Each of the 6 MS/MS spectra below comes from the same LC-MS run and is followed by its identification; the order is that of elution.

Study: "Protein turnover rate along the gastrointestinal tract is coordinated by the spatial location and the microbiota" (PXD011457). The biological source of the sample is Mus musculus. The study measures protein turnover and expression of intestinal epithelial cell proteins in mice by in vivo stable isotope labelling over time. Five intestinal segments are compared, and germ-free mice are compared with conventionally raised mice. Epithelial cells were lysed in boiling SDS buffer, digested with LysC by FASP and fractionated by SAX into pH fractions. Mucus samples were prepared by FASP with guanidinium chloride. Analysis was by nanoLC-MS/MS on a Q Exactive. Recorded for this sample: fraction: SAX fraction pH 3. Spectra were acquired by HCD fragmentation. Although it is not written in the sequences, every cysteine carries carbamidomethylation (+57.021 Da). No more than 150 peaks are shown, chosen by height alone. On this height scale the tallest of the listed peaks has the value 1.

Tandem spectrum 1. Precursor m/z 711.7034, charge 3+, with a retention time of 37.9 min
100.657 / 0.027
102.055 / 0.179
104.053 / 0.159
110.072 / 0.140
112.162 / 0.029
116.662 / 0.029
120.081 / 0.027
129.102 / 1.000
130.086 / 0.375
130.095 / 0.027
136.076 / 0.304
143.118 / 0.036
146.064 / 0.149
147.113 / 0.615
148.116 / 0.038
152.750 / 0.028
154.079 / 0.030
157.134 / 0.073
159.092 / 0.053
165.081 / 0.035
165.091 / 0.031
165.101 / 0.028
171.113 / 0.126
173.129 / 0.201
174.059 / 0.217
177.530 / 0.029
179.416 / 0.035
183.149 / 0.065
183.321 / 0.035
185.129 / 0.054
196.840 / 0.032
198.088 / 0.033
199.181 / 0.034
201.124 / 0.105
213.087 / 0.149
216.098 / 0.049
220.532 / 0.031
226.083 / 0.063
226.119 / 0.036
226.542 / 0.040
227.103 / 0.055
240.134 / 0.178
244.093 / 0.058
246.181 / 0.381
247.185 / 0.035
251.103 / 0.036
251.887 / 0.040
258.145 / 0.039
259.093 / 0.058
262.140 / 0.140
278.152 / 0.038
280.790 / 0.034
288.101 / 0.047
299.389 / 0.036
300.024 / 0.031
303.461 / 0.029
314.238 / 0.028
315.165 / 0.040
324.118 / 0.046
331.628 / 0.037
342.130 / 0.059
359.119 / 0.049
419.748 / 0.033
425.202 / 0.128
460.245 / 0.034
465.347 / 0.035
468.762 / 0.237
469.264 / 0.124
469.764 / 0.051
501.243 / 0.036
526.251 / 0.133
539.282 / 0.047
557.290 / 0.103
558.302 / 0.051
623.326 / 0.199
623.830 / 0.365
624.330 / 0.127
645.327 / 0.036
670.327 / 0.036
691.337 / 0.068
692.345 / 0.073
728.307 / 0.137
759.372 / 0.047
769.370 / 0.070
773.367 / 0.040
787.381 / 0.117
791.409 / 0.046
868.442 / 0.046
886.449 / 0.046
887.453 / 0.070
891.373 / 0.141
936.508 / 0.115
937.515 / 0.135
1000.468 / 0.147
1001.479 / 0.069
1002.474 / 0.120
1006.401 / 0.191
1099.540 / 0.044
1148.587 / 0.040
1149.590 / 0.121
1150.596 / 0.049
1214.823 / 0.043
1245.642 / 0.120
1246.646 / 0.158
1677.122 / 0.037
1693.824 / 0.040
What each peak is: 147.113 (y1) | 246.181 (y2) | 936.508 (y7) | 468.762 (y7²⁺) | 1148.587 (y9) | 1245.642 (y10) | 623.326 (y10²⁺) | 171.113 (b2) | 557.290 (b5) | 787.381 (b7) | 886.449 (b8) | 129.102 (y1-H2O) | 130.086 (y1-NH3) | 460.245 (y7-NH3²⁺) | 539.282 (b5-H2O) | 769.370 (b7-H2O) | 868.442 (b8-H2O) | 143.118 (a2) | 315.165 (int(GEK)) | 102.055 (imm E) | 136.076 (imm Y) | 148.116 (y1 iso1) | 247.185 (y2 iso1) | 469.264 (y7²⁺ iso1) | 469.764 (y7²⁺ iso2) | 623.830 (y10²⁺ iso1) | 624.330 (y10²⁺ iso2) | 887.453 (b8 iso1) | 937.515 (y7 iso1) | 1149.590 (y9 iso1) | 1150.596 (y9 iso2) | 1246.646 (y10 iso1)
Best hit: LGEKEETVPPDYRLEEVK isolated at M+2
Confidence: 90%
Elemental formula: C94H151N23O33
Intensity explained: 53%
Residues the ladder does not order: L1-G2, E3-E5, E6-T7, P10-D11, Y12-E16

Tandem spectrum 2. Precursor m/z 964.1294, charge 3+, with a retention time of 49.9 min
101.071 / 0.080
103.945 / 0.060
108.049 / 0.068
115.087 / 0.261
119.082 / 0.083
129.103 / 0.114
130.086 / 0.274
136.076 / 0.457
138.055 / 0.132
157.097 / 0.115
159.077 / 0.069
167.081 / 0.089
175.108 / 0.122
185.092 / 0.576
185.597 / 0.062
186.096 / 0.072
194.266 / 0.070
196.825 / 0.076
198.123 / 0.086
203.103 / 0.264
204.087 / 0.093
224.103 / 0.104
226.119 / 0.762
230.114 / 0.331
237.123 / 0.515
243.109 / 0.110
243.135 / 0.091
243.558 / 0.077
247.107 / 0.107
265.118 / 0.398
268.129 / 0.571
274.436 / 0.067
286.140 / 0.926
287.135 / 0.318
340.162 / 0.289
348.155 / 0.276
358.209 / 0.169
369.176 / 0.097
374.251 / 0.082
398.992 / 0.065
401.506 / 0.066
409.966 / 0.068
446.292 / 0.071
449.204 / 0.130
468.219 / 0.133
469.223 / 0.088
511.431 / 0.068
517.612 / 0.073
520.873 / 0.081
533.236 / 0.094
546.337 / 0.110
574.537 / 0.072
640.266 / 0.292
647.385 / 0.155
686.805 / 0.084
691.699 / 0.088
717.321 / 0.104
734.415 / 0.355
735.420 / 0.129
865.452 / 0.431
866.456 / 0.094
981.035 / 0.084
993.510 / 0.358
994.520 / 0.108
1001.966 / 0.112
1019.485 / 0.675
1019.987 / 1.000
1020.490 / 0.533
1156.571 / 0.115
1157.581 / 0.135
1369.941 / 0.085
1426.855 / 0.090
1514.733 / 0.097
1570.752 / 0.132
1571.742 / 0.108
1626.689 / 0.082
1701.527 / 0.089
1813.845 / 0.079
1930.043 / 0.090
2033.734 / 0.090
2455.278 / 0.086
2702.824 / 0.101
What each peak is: 374.251 (y3) | 546.337 (y5) | 647.385 (y6) | 734.415 (y7) | 865.452 (y8) | 993.510 (y9) | 1156.571 (y10) | 1570.752 (y14) | 1019.485 (y18²⁺) | 203.103 (b2) | 129.103 (y1-H2O) | 130.086 (y1-NH3) | 185.092 (b2-H2O) | 286.140 (b3-H2O) | 449.204 (b4-H2O) | 175.108 (a2) | 287.135 (int(TQG)) | 340.162 (int(PQN)) | 468.219 (int(PQNQ)) | 640.266 (int(PQNQGD)) | 101.071 (imm Q) | 136.076 (imm Y) | 186.096 (b2-H2O iso1) | 469.223 (int(PQNQ) iso1) | 735.420 (y7 iso1) | 866.456 (y8 iso1) | 994.520 (y9 iso1) | 1019.987 (y18²⁺ iso1) | 1020.490 (y18²⁺ iso2) | 1157.581 (y10 iso1) | 1571.742 (y14 iso1)
Best hit: TTTYTQGVPQNQGDLEYQMSTTARAK isolated at M+1
Confidence: 90%
Elemental formula: C121H193N35O45S
Intensity explained: 55%
Residues the ladder does not order: T3-V8, P9-Q12, G13-E16, T22-A23, R24-K26

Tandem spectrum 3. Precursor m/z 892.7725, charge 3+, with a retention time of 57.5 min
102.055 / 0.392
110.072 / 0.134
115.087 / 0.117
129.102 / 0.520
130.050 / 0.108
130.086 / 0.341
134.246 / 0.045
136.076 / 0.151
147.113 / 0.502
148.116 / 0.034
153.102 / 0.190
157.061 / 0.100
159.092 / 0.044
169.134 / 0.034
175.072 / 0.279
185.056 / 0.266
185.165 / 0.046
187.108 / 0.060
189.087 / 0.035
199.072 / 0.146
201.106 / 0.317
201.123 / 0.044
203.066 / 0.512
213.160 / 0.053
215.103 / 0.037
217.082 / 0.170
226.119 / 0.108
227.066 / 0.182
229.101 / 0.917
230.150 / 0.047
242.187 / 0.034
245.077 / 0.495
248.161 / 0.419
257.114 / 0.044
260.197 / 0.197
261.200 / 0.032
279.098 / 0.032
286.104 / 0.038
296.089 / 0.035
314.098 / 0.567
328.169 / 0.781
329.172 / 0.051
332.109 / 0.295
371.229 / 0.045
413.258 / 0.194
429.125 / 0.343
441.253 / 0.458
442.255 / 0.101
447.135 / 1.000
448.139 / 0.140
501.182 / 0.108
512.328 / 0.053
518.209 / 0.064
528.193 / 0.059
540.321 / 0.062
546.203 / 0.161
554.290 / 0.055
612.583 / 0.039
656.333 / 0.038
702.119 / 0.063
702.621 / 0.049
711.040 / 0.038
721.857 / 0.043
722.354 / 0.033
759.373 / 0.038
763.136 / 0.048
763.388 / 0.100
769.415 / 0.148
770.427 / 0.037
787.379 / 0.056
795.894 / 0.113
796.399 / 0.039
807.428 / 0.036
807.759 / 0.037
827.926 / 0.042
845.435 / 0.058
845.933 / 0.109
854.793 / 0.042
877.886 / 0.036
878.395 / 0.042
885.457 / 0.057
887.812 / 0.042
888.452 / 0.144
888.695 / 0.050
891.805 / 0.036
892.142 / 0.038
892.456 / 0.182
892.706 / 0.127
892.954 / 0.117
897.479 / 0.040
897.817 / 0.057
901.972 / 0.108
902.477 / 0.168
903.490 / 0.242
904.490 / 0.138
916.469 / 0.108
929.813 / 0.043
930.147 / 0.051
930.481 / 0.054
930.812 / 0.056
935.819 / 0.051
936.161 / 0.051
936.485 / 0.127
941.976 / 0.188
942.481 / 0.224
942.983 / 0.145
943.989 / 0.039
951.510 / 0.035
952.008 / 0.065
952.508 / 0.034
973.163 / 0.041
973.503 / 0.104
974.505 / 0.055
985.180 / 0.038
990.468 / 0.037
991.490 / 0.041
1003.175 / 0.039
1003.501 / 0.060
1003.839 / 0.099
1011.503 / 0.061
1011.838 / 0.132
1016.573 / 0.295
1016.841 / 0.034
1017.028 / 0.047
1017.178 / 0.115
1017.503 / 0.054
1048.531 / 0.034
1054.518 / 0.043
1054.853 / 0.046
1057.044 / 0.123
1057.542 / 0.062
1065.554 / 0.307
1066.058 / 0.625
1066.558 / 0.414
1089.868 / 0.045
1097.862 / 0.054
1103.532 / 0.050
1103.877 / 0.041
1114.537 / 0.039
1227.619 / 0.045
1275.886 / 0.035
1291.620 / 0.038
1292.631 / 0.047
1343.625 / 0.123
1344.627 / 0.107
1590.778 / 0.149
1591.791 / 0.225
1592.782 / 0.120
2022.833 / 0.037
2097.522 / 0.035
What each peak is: 147.113 (y1) | 248.161 (y2) | 903.490 (y8) | 1016.573 (y9) | 1291.620 (y11) | 1590.778 (y14) | 795.894 (y14²⁺) | 845.435 (y15²⁺) | 901.972 (y16²⁺) | 951.510 (y17²⁺) | 1017.028 (y18²⁺) | 1065.554 (y19²⁺) | 203.066 (b2) | 332.109 (b3) | 447.135 (b4) | 546.203 (b5) | 129.102 (y1-H2O) | 130.086 (y1-NH3) | 230.150 (y2-H2O) | 787.379 (y14-NH3²⁺) | 1057.044 (y19-NH3²⁺) | 185.056 (b2-H2O) | 314.098 (b3-H2O) | 429.125 (b4-H2O) | 528.193 (b5-H2O) | 878.395 (b16-NH3²⁺) | 175.072 (a2) | 518.209 (a5) | 328.169 (int(VPM)) | 441.253 (int(PMVL)) | 540.321 (int(PMVLV)) | 656.333 (int(PSRTVD)) | 102.055 (imm E) | 148.116 (y1 iso1) | 329.172 (int(VPM) iso1) | 442.255 (int(PMVL) iso1) | 448.139 (b4 iso1) | 796.399 (y14²⁺ iso1) | 845.933 (y15²⁺ iso1) | 902.477 (y16²⁺ iso1) | 904.490 (y8 iso1) | 952.008 (y17²⁺ iso1) | 952.508 (y17²⁺ iso2) | 1057.542 (y19-NH3²⁺ iso1) | 1066.058 (y19²⁺ iso1) | 1066.558 (y19²⁺ iso2) | 1292.631 (y11 iso1) | 1591.791 (y14 iso1) | 1592.782 (y14 iso2)
Best hit: DSEDVPMVLVGNKCDLPSRTVDTK isolated at M+1
Confidence: 99%
Elemental formula: C111H187N31O41S2
Intensity explained: 55%
Residues the ladder does not order: D1-S2, G11-K13, C14-D15, P17-D22

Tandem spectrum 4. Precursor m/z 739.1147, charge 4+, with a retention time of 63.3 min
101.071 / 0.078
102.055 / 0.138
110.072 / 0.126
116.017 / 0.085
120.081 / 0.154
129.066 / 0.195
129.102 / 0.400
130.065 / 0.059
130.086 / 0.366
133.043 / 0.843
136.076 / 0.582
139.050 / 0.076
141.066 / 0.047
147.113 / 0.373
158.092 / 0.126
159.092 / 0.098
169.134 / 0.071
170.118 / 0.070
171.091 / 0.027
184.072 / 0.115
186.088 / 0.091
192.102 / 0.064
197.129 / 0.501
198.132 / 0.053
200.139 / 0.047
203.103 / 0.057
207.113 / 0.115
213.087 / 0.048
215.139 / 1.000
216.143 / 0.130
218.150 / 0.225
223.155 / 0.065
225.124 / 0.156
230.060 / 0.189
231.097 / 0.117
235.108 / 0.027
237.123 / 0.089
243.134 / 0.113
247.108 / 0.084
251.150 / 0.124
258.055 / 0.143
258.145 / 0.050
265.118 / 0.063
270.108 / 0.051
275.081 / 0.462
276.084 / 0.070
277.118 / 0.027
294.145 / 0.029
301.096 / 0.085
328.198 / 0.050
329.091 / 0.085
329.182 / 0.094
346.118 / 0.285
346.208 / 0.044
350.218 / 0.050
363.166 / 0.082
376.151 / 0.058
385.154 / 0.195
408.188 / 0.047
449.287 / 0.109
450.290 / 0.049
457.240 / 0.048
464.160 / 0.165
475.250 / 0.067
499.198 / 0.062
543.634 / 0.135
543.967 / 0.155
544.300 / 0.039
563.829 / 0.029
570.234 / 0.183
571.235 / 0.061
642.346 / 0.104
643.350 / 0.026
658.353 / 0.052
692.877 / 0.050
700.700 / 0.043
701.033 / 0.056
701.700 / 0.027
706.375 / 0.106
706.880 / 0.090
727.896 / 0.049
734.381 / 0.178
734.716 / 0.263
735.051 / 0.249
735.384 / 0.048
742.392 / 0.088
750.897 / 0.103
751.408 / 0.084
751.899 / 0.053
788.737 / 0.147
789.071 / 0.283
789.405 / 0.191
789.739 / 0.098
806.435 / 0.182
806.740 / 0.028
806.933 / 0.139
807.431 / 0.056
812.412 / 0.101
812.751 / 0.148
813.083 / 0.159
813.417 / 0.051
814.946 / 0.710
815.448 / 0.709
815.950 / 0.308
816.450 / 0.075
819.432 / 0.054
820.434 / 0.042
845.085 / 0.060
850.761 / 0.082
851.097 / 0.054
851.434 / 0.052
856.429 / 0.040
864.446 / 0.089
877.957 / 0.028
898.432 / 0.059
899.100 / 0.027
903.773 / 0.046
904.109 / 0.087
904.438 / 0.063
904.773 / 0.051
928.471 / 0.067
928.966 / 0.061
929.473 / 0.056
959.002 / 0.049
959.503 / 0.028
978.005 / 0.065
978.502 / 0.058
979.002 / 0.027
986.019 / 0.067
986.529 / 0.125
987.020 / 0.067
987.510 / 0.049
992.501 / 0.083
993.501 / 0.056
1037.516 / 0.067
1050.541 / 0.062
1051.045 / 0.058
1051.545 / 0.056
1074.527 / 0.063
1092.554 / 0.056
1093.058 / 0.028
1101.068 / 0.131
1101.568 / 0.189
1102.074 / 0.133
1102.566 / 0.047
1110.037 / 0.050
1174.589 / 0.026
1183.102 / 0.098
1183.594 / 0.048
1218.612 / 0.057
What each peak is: 147.113 (y1) | 218.150 (y2) | 346.208 (y3) | 475.250 (y4) | 864.446 (y7) | 992.501 (y8) | 814.946 (y13²⁺) | 543.634 (y13³⁺) | 986.019 (y16²⁺) | 1050.541 (y17²⁺) | 700.700 (y17³⁺) | 1101.068 (y18²⁺) | 734.381 (y18³⁺) | 788.737 (y19³⁺) | 812.412 (y20³⁺) | 903.773 (y22³⁺) | 243.134 (b2) | 129.102 (y1-H2O) | 130.086 (y1-NH3) | 200.139 (y2-H2O) | 328.198 (y3-H2O) | 329.182 (y3-NH3) | 457.240 (y4-H2O) | 806.435 (y13-NH3²⁺) | 1092.554 (y18-NH3²⁺) | 225.124 (b2-H2O) | 385.154 (b3-H2O) | 499.198 (b4-H2O) | 570.234 (b5-H2O) | 102.055 (a1) | 215.139 (a2) | 158.092 (int(NA-CO)) | 169.134 (int(PV-CO)) | 186.088 (int(NA)) | 197.129 (int(PV)) | 203.103 (int(TE-CO)) | 207.113 (int(AY-CO)) | 213.087 (int(DP)) | 231.097 (int(TE)) | 235.108 (int(AY)) | 237.123 (int(YT-CO)) | 247.108 (int(YT-H2O)) | 265.118 (int(YT)) | 275.081 (int(CN)) | 277.118 (int(FE)) | 346.118 (int(CNA)) | 101.071 (imm Q) | 120.081 (imm F) | 133.043 (imm C(cam)) | 136.076 (imm Y) | 198.132 (int(PV) iso1) | 216.143 (a2 iso1) | 276.084 (int(CN) iso1) | 543.967 (y13³⁺ iso1) | 544.300 (y13³⁺ iso2) | 571.235 (b5-H2O iso1) | 701.033 (y17³⁺ iso1) | 734.716 (y18³⁺ iso1) | 735.051 (y18³⁺ iso2) | 735.384 (y18³⁺ iso3) | 789.071 (y19³⁺ iso1) | 789.405 (y19³⁺ iso2) | 789.739 (y19³⁺ iso3) | 806.933 (y13-NH3²⁺ iso1) | 807.431 (y13-NH3²⁺ iso2) | 812.751 (y20³⁺ iso1) | 813.083 (y20³⁺ iso2) | 813.417 (y20³⁺ iso3) | 815.448 (y13²⁺ iso1) | 815.950 (y13²⁺ iso2) | 816.450 (y13²⁺ iso3) | 904.109 (y22³⁺ iso1) | 904.438 (y22³⁺ iso2) | 904.773 (y22³⁺ iso3) | 986.529 (y16²⁺ iso1) | 993.501 (y8 iso1) | 1051.045 (y17²⁺ iso1) | 1051.545 (y17²⁺ iso2) | 1093.058 (y18-NH3²⁺ iso1) | 1101.568 (y18²⁺ iso1) | 1102.074 (y18²⁺ iso2) | 1102.566 (y18²⁺ iso3)
Best hit: EICNAYTELNDPVRQRQLFEEQAK isolated at M+2
Confidence: 99%
Elemental formula: C126H199N37O43S
Intensity explained: 75%
Residues the ladder does not order: E1-I2, C3-N4, L9-D11, P12-R16, L18-E20

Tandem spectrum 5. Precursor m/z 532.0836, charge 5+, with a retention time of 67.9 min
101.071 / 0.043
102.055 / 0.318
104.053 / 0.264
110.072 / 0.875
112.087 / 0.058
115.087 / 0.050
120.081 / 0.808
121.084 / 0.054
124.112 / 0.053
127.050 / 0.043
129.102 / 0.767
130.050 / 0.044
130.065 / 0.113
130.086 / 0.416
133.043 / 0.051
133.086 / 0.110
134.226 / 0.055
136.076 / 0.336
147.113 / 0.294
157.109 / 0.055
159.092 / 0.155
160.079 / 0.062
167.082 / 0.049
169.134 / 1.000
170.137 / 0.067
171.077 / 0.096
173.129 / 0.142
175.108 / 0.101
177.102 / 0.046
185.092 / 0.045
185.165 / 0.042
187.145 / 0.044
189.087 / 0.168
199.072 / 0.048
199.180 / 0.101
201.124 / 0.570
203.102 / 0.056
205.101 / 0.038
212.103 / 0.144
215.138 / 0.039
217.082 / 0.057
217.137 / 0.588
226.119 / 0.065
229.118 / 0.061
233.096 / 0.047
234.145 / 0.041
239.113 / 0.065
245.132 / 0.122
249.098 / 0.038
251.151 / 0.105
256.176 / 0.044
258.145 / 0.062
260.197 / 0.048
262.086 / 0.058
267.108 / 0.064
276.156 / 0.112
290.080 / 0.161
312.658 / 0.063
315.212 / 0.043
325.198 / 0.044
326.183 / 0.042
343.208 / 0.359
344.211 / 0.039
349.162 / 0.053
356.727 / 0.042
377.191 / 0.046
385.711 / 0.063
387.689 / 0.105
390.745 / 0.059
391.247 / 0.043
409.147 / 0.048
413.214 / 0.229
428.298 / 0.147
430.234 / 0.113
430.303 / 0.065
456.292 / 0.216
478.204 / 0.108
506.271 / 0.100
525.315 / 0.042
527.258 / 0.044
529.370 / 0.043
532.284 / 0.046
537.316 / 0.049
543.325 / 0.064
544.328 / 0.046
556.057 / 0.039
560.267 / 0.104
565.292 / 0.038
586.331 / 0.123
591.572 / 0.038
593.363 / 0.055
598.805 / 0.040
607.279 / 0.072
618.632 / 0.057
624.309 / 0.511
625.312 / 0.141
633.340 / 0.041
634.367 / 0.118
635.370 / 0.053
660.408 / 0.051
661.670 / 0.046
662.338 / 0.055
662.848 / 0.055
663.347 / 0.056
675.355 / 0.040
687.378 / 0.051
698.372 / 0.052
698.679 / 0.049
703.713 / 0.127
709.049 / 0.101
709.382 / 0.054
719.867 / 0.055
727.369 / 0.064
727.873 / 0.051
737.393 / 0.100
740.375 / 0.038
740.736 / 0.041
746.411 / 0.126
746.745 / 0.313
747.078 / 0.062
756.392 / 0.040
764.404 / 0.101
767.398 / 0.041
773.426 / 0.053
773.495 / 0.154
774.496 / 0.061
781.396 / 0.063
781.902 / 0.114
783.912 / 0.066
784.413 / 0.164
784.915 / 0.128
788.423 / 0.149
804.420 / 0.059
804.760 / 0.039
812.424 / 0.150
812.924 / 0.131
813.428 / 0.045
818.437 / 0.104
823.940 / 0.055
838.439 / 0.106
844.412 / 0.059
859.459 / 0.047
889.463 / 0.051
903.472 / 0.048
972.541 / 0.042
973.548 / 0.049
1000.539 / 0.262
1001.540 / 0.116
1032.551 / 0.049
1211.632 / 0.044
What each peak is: 147.113 (y1) | 276.156 (y2) | 413.214 (y3) | 527.258 (y4) | 624.309 (y5) | 312.658 (y5²⁺) | 737.393 (y6) | 633.340 (y10²⁺) | 812.424 (y13²⁺) | 804.420 (y20³⁺) | 245.132 (b2) | 1032.551 (b9) | 129.102 (y1-H2O) | 130.086 (y1-NH3) | 258.145 (y2-H2O) | 607.279 (y5-NH3) | 217.137 (a2) | 349.162 (int(PNH)) | 478.204 (int(PNHE)) | 102.055 (imm E) | 104.053 (imm M) | 110.072 (imm H) | 112.087 (imm R-NH3) | 120.081 (imm F) | 133.043 (imm C(cam)) | 121.084 (imm F iso1) | 625.312 (y5 iso1) | 804.760 (y20³⁺ iso1) | 812.924 (y13²⁺ iso1) | 813.428 (y13²⁺ iso2)
Best hit: LMTTLRNTTPNFVRCIIPNHEK isolated at M+1
Confidence: 90%
Elemental formula: C115H191N35O33S2
Intensity explained: 38%
Residues the ladder does not order: L1-M2, T3-T9, P10-F12, V13-I16

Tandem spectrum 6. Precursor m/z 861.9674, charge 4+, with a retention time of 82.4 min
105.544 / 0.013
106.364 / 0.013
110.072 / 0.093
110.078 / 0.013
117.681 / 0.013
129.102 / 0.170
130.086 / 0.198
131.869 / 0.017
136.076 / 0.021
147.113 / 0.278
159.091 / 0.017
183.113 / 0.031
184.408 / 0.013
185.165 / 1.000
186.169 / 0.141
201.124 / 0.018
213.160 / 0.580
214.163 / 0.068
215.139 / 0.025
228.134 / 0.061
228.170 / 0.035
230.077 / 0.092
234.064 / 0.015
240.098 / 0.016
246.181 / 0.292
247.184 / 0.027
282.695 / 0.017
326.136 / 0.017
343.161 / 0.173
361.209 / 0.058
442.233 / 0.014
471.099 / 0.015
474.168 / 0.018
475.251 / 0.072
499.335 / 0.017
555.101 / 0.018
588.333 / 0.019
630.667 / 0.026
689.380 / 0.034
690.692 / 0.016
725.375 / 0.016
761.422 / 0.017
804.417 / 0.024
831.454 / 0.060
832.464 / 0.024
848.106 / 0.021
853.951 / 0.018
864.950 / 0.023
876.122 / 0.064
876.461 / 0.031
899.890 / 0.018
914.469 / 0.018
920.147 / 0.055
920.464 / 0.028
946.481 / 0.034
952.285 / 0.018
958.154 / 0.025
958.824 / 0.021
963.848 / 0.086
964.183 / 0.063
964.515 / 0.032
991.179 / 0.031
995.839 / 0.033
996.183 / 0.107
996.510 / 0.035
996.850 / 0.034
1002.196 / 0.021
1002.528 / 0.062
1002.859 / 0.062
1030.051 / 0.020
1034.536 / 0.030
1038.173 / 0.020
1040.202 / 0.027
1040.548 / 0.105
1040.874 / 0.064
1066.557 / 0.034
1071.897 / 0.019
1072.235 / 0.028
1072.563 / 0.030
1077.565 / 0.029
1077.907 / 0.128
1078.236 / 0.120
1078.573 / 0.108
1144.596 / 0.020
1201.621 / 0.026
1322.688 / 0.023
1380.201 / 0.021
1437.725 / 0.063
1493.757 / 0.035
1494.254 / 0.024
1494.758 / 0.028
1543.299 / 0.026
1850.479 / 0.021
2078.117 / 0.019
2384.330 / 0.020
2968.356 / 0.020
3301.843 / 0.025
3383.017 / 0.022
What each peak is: 147.113 (y1) | 246.181 (y2) | 361.209 (y3) | 475.251 (y4) | 588.333 (y5) | 689.380 (y6) | 831.454 (y8) | 946.481 (y9) | 1077.565 (y28³⁺) | 213.160 (b2) | 1066.557 (b28³⁺) | 129.102 (y1-H2O) | 130.086 (y1-NH3) | 228.170 (y2-H2O) | 1002.528 (y18-H2O²⁺) | 1493.757 (y26-NH3²⁺) | 185.165 (a2) | 183.113 (int(LS-H2O)) | 201.124 (int(LS)) | 215.139 (int(LT)) | 228.134 (int(IN)) | 230.077 (int(ND)) | 343.161 (int(IND)) | 110.072 (imm H) | 136.076 (imm Y) | 186.169 (a2 iso1) | 214.163 (b2 iso1) | 247.184 (y2 iso1) | 832.464 (y8 iso1) | 1077.907 (y28³⁺ iso1) | 1078.236 (y28³⁺ iso2) | 1078.573 (y28³⁺ iso3) | 1494.254 (y26-NH3²⁺ iso1) | 1494.758 (y26-NH3²⁺ iso2)
Best hit: LVINDLTYHVRPPKRDLLSHEDAATLNDVK isolated at M+2
Confidence: 85%
Not ruled out: other, probability 15%
Elemental formula: C152H248N44O47
Intensity explained: 69%
Residues the ladder does not order: L1-V2, I3-E21